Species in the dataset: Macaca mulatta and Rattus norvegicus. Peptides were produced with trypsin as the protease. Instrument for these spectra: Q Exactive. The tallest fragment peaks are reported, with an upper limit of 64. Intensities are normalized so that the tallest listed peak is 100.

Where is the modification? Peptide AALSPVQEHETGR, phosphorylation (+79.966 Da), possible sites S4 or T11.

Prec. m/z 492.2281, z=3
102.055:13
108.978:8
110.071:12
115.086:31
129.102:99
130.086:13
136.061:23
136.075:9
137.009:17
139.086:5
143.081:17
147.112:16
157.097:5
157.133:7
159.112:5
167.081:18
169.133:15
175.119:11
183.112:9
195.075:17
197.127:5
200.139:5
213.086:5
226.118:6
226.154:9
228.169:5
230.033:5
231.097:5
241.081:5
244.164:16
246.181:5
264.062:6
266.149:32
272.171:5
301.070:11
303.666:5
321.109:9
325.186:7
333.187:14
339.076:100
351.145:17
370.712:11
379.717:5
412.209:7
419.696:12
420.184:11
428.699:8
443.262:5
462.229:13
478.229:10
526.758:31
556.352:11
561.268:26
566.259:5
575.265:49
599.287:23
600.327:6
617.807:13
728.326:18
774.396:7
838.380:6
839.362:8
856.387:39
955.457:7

The evidence from y9^2 at 526.758, y5 at 599.287 and y7 at 856.387 fits S4 and not T11. Answer: S4 (AALS[+79.9663]PVQEHETGR).

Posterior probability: 99%
Peaks accounted for: y7 856.387, y9^2 526.758, a2 115.086, y10-H3PO4^2 561.268, y5 599.287, y6 728.326, b2 143.081, y3 333.187, y11-H3PO4^2 617.807, immonium E 102.055, y4 462.229, y7-H2O^2 419.696, immonium H 110.071, y7-NH3^2 420.184, y1 175.119, y8^2 478.229, y7^2 428.699, y7-NH3 839.362, y8 955.457, b4-H3PO4 325.186, y7-H2O 838.380, a3 228.169